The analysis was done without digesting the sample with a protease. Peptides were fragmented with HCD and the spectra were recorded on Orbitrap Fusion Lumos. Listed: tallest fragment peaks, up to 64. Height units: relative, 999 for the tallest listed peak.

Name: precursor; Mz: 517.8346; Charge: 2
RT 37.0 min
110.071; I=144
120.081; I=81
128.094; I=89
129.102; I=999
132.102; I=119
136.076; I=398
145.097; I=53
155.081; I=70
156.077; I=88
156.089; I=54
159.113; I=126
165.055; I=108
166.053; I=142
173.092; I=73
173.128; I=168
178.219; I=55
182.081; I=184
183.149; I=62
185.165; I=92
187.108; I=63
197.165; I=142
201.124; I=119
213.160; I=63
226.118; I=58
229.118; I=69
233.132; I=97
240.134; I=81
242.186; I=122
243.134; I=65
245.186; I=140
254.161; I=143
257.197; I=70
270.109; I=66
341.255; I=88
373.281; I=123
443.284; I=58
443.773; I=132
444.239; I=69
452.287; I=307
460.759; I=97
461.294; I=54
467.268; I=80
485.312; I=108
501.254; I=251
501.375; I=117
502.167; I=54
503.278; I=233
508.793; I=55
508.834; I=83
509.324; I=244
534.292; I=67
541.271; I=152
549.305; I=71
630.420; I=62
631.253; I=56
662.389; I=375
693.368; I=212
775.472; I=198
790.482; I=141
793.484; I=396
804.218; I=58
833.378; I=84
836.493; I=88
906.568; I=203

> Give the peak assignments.
y1 +L: 132.102
y2 +L: 245.186
y3 +K: 373.281
y4 +K: 501.375
y5 +E: 630.420
y6 +Y: 793.484
y7 +L: 906.568
b2 +KL: 242.186
b4 +YE: 534.292
b5 +K: 662.389
b6 +K: 790.482
b7^2 +L: 452.287
y6-H2O: 775.472
b7-H2O^2: 443.284
b7-NH3^2: 443.773
precursor-H2O^2: 508.834
precursor-NH3^2: 509.324
internal YEKK: 549.305
Y immonium: 136.076

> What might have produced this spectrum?
KLYEKKLL
Posterior probability: 0.99

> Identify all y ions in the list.
y1, y2, y3, y4, y5, y6 and y7.

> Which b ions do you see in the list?
b2, b4, b5, b6 and b7.